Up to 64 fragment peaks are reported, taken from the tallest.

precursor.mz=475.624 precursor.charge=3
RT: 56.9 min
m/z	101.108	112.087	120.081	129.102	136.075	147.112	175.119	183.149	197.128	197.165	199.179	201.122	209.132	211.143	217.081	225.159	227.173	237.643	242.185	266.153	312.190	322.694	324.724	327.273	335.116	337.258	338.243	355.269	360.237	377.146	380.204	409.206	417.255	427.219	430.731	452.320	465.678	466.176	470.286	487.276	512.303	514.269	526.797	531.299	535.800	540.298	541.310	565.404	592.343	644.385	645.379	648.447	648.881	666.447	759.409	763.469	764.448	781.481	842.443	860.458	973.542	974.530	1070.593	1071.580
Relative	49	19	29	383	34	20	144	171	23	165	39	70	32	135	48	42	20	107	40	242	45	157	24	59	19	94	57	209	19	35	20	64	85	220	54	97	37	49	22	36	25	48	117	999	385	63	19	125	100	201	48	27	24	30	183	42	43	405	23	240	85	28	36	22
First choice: KLLPLTDLGGGGKR (confident)
Modified residues: none
Matched intensity: 83%
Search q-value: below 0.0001
Source protein: ATP synthase gamma chain (atpG, A0ABN3ZGM3)
Location: 187-200
Taxon: Bacillus atrophaeus
Measured neutral mass: 1423.850 Da
Marked peaks: y6+ at 531.299, b7+ at 781.481, y11++ at 535.800, y6++ at 266.153, y9+ at 860.458, int PLTD at 427.219, b3+ at 355.269, y7+ at 644.385, y8+ at 759.409, int LP-CO at 183.149, y7++ at 322.694, y1+ at 175.119, int LP at 211.143, b5+ at 565.404, y11-H2O++ at 526.797, y5++ at 237.643, y12++ at 592.343, b4+ at 452.320, b3-H2O+ at 337.258, y10+ at 973.542, y4+ at 417.255, int PLTDL at 540.298, a3+ at 327.273, b3-NH3+ at 338.243, y9++ at 430.731, a1+ at 101.108, int TD at 217.081, y6-NH3+ at 514.269, int PLT at 312.190, b7-NH3+ at 764.448, b7-H2O+ at 763.469, b2-NH3+ at 225.159, b2+ at 242.185, int LL-CO at 199.179, y10++ at 487.276, y11+ at 1070.593, y4++ at 209.132, b6+ at 666.447, b6-H2O+ at 648.447, y13++ at 648.881, b6-H2O++ at 324.724, y9-H2O+ at 842.443, int LL at 227.173, y8++ at 380.204, imm R-NH3 at 112.087, y3+ at 360.237

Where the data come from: The sample material stems from Bacillus atrophaeus ATCC 9372. The sample: strain: ATCC 9372; material: spores; extract: SDS-PAGE single band, trypsin digest. Enzyme: trypsin. Acquisition was done on Q Exactive HF.